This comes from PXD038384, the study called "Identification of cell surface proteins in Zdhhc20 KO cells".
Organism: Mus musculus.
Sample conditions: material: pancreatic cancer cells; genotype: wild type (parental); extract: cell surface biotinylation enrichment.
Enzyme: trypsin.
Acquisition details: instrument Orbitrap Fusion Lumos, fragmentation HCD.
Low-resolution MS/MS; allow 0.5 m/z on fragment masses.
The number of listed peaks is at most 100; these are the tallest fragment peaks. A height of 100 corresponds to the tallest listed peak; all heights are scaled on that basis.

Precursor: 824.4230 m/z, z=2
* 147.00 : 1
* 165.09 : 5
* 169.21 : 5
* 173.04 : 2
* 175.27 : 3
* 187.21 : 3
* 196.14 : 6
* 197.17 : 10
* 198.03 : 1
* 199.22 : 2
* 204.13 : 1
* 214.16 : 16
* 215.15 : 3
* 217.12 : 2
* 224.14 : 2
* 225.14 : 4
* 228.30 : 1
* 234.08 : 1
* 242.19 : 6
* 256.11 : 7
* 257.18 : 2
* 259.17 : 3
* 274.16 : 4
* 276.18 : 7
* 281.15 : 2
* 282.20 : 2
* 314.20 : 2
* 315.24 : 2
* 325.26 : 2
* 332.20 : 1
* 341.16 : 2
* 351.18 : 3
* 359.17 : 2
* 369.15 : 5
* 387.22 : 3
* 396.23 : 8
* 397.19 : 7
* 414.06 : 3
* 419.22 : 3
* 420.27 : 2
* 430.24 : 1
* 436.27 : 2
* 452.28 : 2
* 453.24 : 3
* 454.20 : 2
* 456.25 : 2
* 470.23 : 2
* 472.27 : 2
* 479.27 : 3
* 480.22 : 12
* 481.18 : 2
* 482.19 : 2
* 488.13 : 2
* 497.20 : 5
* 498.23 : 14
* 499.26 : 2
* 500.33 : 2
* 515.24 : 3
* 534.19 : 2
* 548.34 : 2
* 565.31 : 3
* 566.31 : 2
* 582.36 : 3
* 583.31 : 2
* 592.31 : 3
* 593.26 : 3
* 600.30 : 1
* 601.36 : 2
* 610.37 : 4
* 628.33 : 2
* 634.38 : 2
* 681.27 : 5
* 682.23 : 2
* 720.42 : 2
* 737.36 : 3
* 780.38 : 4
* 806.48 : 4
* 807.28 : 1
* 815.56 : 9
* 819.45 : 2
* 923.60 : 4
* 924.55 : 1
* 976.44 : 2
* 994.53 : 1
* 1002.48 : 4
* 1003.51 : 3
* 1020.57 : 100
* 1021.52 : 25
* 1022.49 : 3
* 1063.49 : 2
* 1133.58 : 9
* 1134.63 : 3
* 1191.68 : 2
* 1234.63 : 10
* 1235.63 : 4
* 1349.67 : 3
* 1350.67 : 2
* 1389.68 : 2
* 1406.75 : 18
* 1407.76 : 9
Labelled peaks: 175.27 y1 | 214.16 a2 | 224.14 b2-18 | 225.14 b2-17 | 242.19 b2 | 282.20 b3-17 | 315.24 y3-18 | 396.23 b4-18 | 420.27 y4 | 497.20 b5-18 | 498.23 b5-17 | 499.26 b5-17 13C | 515.24 b5 | 610.37 b6-18 | 737.36 y7 | 815.56 p-18^2 | 923.60 y9 | 924.55 y9 13C | 1002.48 y10-18 | 1020.57 y10 | 1021.52 y10 13C | 1133.58 y11 | 1134.63 y11 13C | 1234.63 y12 | 1235.63 y12 13C | 1349.67 y13 | 1350.67 y13 13C | 1406.75 y14 | 1407.76 y14 13C
Potential peptides:
* QIGDTLPVSCTISASR 99%
Modifications: none
Chemical formula: C68H118N20O25S
Theoretical neutral mass: 1646.8298 Da
Error: +1.0 ppm
Share of listed intensity explained: 58%
Bonds covered: 9 of 15
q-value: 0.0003
From protein: CD166 antigen (Alcam, Q61490)
Location: 345-360
Measured neutral mass: 1646.831 Da
Residues the ladder does not order: Q1-I2, V8-S9, C10-I12, S13-S15